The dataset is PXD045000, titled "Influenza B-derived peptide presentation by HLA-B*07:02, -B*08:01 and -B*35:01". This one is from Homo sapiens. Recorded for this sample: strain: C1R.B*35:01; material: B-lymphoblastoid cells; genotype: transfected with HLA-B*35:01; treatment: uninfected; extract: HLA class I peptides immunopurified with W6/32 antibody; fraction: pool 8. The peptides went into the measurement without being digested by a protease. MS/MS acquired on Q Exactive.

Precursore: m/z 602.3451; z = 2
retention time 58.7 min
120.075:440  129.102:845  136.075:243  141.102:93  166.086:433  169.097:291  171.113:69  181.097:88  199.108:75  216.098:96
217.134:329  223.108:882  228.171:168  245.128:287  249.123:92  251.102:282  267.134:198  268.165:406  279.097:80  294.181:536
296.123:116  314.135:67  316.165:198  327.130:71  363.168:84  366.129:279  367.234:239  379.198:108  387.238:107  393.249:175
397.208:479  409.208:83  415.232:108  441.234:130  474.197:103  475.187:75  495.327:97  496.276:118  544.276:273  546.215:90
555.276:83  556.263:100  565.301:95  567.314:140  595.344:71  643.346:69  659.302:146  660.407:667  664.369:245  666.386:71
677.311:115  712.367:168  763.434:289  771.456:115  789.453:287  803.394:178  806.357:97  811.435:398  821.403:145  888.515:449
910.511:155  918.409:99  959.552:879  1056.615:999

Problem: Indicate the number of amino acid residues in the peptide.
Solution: 11 amino acid residues.

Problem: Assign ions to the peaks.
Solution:
* 166.086 = y(1) +F
* 294.181 = y(2) +K
* 393.249 = y(3) +V
* 660.407 = y(6) +PAV
* 789.453 = y(7) +E
* 888.515 = y(8) +V
* 959.552 = y(9) +A
* 1056.615 = y(10) +P
* 245.128 = b(2) +FP
* 316.165 = b(3) +A
* 415.232 = b(4) +V
* 544.276 = b(5) +E
* 712.367 = b(7) +PA
* 811.435 = b(8) +V
* 910.511 = b(9) +V
* 217.134 = a(2)
* 387.238 = a(4)
* 141.102 = internal-PA-CO
* 169.097 = internal-PA
* 171.113 = internal-AV
* 228.171 = internal-VK
* 268.165 = internal-PAV
* 367.234 = internal-PAVV
* 397.208 = internal-PAVE
* 495.327 = internal-PAVVK
* 565.301 = internal-PAVEPA

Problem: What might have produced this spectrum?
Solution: FPAVEPAVVKF (prob. 0.99)

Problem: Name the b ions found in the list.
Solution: b2, b3, b4, b5, b7, b8 and b9.

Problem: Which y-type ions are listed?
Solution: y1, y2, y3, y6, y7, y8, y9 and y10.